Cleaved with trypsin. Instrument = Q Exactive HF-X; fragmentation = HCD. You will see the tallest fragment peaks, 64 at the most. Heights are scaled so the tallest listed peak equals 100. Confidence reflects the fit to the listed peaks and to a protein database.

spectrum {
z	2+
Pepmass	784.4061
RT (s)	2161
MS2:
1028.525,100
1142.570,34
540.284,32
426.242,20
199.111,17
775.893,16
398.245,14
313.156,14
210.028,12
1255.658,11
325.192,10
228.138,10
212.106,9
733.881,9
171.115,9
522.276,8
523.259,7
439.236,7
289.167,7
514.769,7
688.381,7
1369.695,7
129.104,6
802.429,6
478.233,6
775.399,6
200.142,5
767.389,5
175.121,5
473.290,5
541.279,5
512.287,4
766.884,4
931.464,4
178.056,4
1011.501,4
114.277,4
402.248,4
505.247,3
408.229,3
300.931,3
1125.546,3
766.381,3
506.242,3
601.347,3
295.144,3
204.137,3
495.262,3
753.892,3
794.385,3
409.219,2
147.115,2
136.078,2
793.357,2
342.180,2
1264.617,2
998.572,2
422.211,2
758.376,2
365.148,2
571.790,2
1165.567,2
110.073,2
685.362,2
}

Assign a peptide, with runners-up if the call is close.
#1 TPNLNPENSQAINR, 0.99

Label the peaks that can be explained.
171.12 (a2), 175.12 (y1), 199.11 (b2), 200.14 (int NL-CO), 212.11 (int PN), 228.14 (int NL), 289.17 (y2), 295.14 (b3-H2O), 313.16 (b3), 325.19 (int PNL), 342.18 (int NLN), 398.25 (a4), 402.25 (y3), 408.23 (b4-H2O), 409.22 (b4-NH3), 426.24 (b4), 439.24 (int PNLN), 473.29 (y4), 512.29 (a5), 514.77 (y9(2+)), 522.28 (b5-H2O), 523.26 (b5-NH3), 540.28 (b5), 571.79 (y10(2+)), 601.35 (y5), 685.36 (y12(2+)), 688.38 (y6), 733.88 (y13(2+)), 766.38 (b7), 775.40 (parent-H2O(2+)), 775.89 (parent-NH3(2+)), 802.43 (y7), 931.46 (y8), 1011.50 (y9-NH3), 1028.53 (y9), 1125.55 (y10-NH3), 1142.57 (y10), 1255.66 (y11), 1369.70 (y12)

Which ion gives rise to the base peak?
m/z 1028.525 corresponds to y9, i.e. the last 9 residues (PENSQAINR), charge 1+.